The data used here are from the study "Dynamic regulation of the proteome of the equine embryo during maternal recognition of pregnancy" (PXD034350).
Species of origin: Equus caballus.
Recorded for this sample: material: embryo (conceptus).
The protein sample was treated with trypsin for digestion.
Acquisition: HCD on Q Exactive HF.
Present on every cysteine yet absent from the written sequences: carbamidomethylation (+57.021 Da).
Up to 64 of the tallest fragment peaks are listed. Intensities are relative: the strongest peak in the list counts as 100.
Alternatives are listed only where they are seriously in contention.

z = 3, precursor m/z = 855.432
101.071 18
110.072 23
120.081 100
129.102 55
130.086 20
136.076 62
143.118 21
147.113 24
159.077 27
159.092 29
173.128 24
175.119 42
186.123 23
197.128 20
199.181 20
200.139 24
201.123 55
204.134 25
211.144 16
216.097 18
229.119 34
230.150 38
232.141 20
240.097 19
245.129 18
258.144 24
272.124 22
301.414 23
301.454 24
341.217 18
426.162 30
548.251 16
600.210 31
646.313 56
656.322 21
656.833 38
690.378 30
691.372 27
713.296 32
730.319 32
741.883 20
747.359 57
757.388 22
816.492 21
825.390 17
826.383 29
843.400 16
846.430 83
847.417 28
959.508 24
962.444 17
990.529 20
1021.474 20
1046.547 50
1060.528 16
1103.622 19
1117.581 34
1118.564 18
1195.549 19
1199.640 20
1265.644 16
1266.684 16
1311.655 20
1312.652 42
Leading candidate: KNAADMVLLDDNFASIVTGVEEGR
Certainty: good
Intensity explained: 27%
Measured neutral mass: 2563.274 Da
Termini: one end was not made by the enzyme
Explained peaks:
101.071 18 unassigned
110.072 23 unassigned
120.081 100 imm. F
129.102 55 unassigned
130.086 20 unassigned
136.076 62 unassigned
143.118 21 unassigned
147.113 24 unassigned
159.077 27 unassigned
159.092 29 unassigned
173.128 24 unassigned
175.119 42 y1
186.123 23 unassigned
197.128 20 unassigned
199.181 20 unassigned
200.139 24 unassigned
201.123 55 unassigned
204.134 25 unassigned
211.144 16 unassigned
216.097 18 unassigned
229.119 34 unassigned
230.150 38 unassigned
232.141 20 y2
240.097 19 unassigned
245.129 18 unassigned
258.144 24 int VTG
272.124 22 unassigned
301.414 23 unassigned
301.454 24 unassigned
341.217 18 unassigned
426.162 30 unassigned
548.251 16 unassigned
600.210 31 unassigned
646.313 56 y6
656.322 21 unassigned
656.833 38 unassigned
690.378 30 unassigned
691.372 27 unassigned
713.296 32 unassigned
730.319 32 unassigned
741.883 20 unassigned
747.359 57 y7
757.388 22 unassigned
816.492 21 unassigned
825.390 17 unassigned
826.383 29 unassigned
843.400 16 unassigned
846.430 83 y8
847.417 28 unassigned
959.508 24 y9
962.444 17 unassigned
990.529 20 unassigned
1021.474 20 unassigned
1046.547 50 y10
1060.528 16 unassigned
1103.622 19 unassigned
1117.581 34 y11
1118.564 18 unassigned
1195.549 19 unassigned
1199.640 20 unassigned
1265.644 16 unassigned
1266.684 16 unassigned
1311.655 20 unassigned
1312.652 42 unassigned